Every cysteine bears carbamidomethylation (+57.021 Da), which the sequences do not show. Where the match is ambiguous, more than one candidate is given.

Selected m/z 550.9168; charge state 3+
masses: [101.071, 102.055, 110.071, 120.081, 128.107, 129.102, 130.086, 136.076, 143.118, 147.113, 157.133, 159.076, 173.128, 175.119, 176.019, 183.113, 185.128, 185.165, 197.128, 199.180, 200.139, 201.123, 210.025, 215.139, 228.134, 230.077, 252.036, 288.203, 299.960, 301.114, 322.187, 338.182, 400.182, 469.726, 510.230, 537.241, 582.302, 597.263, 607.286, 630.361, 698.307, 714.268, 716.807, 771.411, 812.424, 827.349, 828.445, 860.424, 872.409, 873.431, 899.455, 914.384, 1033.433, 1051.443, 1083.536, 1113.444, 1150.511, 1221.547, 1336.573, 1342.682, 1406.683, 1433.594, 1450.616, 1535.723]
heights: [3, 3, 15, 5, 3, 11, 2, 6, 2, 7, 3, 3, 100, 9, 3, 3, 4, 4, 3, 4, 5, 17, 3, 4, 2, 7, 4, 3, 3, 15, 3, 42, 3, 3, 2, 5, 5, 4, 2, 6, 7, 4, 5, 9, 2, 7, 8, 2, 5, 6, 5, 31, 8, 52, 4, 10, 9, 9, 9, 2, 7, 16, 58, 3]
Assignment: SLNDAVHSETSGDYR, probability 0.99
Share of listed intensity explained: 73%; Neutral mass: 1649.729 Da; Order not fixed by the main ion series: S1-L2, G12-D13
Peaks accounted for: imm(E) at 102.055, imm(H) at 110.071, imm(Y) at 136.076, a2 at 173.128, y1 at 175.119, b2-H2O at 183.113, int LN-CO at 200.139, b2 at 201.123, int LN at 228.134, int ND at 230.077, int NDA at 301.114, y2 at 338.182, int NDAV at 400.182, y4 at 510.230, y5 at 597.263, y6 at 698.307, y13-H2O^2 at 716.807, y7 at 827.349, y8 at 914.384, y9-H2O at 1033.433, y9 at 1051.443, y10 at 1150.511, y11 at 1221.547, y12 at 1336.573, y13-NH3 at 1433.594, y13 at 1450.616

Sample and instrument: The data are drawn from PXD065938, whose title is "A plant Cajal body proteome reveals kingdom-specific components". Source organism: Nicotiana benthamiana. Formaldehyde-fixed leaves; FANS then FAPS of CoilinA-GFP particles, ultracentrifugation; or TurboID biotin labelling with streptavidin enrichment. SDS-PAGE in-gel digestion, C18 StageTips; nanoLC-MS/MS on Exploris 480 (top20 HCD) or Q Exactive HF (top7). Conditions of this sample: material: leaf nuclear fractions and isolated Cajal bodies; extract: fluorescence-activated sorted nuclei and particles, crosslink reversed; method: label-free, Orbitrap Exploris 480, top20 HCD; pooled peak list. Peptides were produced with trypsin as the protease. Charge deconvolution was applied to those fragments whose charge was readable.